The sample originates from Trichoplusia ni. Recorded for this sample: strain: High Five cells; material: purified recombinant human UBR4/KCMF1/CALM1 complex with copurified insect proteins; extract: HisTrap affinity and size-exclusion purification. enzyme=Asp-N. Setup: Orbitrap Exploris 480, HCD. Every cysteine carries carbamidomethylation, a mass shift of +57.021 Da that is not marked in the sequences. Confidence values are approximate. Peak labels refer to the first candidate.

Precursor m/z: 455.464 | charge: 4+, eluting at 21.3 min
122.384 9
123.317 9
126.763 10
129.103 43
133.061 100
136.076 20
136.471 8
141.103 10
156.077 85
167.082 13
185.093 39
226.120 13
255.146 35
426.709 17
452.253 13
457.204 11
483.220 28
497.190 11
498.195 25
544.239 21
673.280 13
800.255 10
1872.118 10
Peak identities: y1 = 156.077; y2 = 255.146; y4 = 457.204; y5 = 544.239; y6 = 673.280; y15++++ = 426.709; a2 = 185.093
Top candidate: DPANHQLNKQESSDVH (confidence 90%)
PTMs: none | Molecular formula: C74H115N25O29 | Monoisotopic mass: 1817.8293 Da | Bonds covered: 6 of 15 | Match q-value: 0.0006 | From protein: C-terminal-binding protein (LOC113507175, A0A7E5WZE8) | Location: 431-446 | Species: Trichoplusia ni